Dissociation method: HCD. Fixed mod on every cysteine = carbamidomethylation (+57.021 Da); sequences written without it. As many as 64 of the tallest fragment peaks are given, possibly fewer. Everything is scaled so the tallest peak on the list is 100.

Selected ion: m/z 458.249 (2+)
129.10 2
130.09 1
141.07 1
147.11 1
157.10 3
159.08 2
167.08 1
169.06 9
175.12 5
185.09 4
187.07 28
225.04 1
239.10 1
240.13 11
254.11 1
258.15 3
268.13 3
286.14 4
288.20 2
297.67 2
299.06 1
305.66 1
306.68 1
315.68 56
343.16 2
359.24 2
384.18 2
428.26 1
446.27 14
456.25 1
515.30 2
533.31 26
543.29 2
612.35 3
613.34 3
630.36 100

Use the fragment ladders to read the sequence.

From precursor m/z 458.249 and charge 2+, the neutral mass comes to 914.483 Da.

y ladder from the C-terminus, baseline water + proton = 19.018:
y1 175.12: +156.10 = R
y2 288.20: +113.08 = L/I
y3 359.24: +71.04 = A
y4 446.27: +87.03 = S
y5 533.31: +87.04 = S
y6 630.36: +97.05 = P
Delta (MH+ - last y): 285.13 = a gap consistent with E + R, or V + W

b ladder from the N-terminus, baseline proton = 1.007:
b? 187.07: +186.06 = a gap consistent with W, or A + D, or E + G
b? 286.14: +99.07 = V

Result: [186.06]VPSSALR, incomplete where a mass is shown. Mass does not tell L from I, so L stands for either.

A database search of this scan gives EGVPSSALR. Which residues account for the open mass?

EG accounts for the 186.06 gap (calc. 186.064).
Total: 914.482 Da calculated, 914.483 Da from the precursor.

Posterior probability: 99%
Matched peaks: y6 at 630.36, y6²⁺ at 315.68, b2 at 187.07, y5 at 533.31, y4 at 446.27, b2-H2O at 169.06, y1 at 175.12, b3 at 286.14, int. PS at 185.09, int. GV at 157.10, y6-H2O at 612.35, a3 at 258.15, b3-H2O at 268.13, y3 at 359.24, int. GV-CO at 129.10, y2 at 288.20, int. PSSA at 343.16, a2 at 159.08, y5-H2O at 515.30, y6-H2O²⁺ at 306.68, int. PSSAL at 456.25, int. PS-H2O at 167.08, y4-H2O at 428.26